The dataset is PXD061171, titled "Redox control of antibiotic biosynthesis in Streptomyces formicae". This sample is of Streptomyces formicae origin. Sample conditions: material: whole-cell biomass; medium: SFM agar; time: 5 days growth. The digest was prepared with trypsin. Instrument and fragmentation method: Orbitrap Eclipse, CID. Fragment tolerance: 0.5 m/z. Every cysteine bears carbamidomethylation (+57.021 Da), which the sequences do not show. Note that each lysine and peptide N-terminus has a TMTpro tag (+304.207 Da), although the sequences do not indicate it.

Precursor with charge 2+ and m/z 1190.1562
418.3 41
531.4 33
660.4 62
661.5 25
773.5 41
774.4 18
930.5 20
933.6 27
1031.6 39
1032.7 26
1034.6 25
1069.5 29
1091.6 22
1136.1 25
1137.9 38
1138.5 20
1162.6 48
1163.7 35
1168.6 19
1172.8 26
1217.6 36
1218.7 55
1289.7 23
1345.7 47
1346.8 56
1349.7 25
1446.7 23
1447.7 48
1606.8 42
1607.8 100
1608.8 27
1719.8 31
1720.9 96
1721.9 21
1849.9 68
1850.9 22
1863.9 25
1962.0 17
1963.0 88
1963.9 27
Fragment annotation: b(3) = 660.4; b(8) = 1162.6; y(13) = 1345.7; y(15) = 1606.8; b(4) = 773.5; b(1) = 418.3; y(10) = 1031.6; y(11) = 1217.6; b(8) isotope = 1163.7; b(2) = 531.4; y(16) = 1719.8; b(5) = 933.6; y(10) isotope = 1032.7; b(3) isotope = 661.5; b(6) = 1034.6; y(14) = 1446.7; b(7) = 1091.6; y(9) = 930.5; b(4) isotope = 774.4; y(18) = 1962.0
Suggested sequence: LLELCTGAWTTQALATAVR
Conf.: high, 99%
Modified residues: only the fixed ones
Elemental formula: C99[13C]7H176N26[15N]2O31S
Calculated mass: 2378.2953 Da
Matched intensity: 44%
Cleavages seen: 10 of 18
Order taken from the database: T11-R19